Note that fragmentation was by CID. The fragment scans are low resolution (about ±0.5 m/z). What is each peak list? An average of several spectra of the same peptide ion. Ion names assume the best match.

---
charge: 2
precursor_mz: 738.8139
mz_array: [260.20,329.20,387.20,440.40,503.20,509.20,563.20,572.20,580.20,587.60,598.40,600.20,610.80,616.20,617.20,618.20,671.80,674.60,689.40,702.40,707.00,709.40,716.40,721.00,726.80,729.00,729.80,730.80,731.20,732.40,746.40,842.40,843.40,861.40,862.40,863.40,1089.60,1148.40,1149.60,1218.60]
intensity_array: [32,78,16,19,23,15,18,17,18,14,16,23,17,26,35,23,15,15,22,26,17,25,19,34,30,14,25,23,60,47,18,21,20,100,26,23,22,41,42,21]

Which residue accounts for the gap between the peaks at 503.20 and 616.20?
Observed difference: 113.00. Matching residue: leucine or isoleucine (L/I). Residue mass: 113.08.

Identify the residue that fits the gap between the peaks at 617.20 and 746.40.
The difference is 129.20, which corresponds to glutamate (E), residue mass 129.04.

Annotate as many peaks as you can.
b2: 260.20
y3: 329.20
b4: 503.20
b5-H2O: 598.40
y5-NH3 or y10-H2O++: 600.20
b5: 616.20
y5: 617.20
y11++: 689.40
prec-H2O++: 729.80
b6: 731.20
y6: 746.40
b7-H2O: 842.40
y7: 861.40
y7 isotope: 862.40
y9: 1089.60
b9: 1148.40

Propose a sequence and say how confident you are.
1) VC[Carbamidomethyl]QDIDEC[Carbamidomethyl]QPGR | 0.99

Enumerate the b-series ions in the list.
b2, b4, b5, b6 and b9.